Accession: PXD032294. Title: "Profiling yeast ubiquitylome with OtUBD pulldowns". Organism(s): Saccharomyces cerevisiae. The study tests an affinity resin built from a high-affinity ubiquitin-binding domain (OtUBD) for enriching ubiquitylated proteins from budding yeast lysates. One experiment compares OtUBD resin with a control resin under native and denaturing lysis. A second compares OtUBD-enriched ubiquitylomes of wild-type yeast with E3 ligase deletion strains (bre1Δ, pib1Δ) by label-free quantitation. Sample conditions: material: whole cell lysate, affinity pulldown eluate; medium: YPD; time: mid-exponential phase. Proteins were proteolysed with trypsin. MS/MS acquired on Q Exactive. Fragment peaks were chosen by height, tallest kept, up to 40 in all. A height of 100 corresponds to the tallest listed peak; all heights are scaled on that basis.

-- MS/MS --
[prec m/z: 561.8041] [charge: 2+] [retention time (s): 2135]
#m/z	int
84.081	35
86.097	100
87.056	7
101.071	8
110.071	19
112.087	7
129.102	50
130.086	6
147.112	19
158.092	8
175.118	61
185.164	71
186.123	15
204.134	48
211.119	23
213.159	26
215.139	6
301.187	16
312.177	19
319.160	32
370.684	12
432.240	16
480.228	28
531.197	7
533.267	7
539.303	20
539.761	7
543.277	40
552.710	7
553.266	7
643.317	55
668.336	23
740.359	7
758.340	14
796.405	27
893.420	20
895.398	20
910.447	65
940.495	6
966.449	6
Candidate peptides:
- VLNQENIHR - very strong, 99%
PTMs: none | Molecular formula: C47H79N17O15 | Calculated monoisotopic mass: 1121.5942 Da | Explained intensity: 47% | Bonds covered: 5 of 8 | Species: Saccharomyces cerevisiae | Observed mass: 1121.594 Da | Residues whose order the peaks leave open: V1-L2, Q4-E5, N6-I7
Assigned peaks:
- immonium L/I, 86.097
- immonium N, 87.056
- immonium Q, 101.071
- immonium H, 110.071
- immonium R-NH3, 112.087
- y1-NH3, 158.092
- y1, 175.118
- a2, 185.164
- b2, 213.159
- y2, 312.177
- y4, 539.303
- y6, 796.405
- y7-NH3, 893.420
- y7, 910.447